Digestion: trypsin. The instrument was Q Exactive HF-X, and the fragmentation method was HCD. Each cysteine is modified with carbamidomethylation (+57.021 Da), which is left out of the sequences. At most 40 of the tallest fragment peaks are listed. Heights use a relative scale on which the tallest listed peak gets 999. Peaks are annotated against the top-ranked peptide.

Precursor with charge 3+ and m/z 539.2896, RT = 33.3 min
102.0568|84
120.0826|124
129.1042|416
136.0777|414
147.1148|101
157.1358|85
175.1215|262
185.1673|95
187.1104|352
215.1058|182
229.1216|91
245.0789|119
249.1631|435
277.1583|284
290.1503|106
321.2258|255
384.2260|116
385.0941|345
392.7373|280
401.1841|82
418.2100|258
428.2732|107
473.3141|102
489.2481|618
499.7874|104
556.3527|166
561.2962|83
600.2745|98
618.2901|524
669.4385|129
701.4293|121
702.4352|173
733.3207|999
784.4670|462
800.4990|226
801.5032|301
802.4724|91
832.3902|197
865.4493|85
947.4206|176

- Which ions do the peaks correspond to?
  175.1215: y1
290.1503: y2
418.2100: y3
489.2481: y4
618.2901: y5
733.3207: y6
832.3902: y7
947.4206: y8
129.1042: b2++
556.3527: b5
669.4385: b6
784.4670: b7
392.7373: b7++
499.7874: b9++
401.1841: y3-NH3
384.2260: b7-NH3++
187.1104: int DV-CO
215.1058: int DV
229.1216: int ID
245.0789: int DE
102.0568: immonium E

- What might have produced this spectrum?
  1. KKIDALDVDEAQDR (99%)

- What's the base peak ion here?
  Assignment for m/z 733.3207: y6, i.e. the last 6 residues (DEAQDR), charge 1+.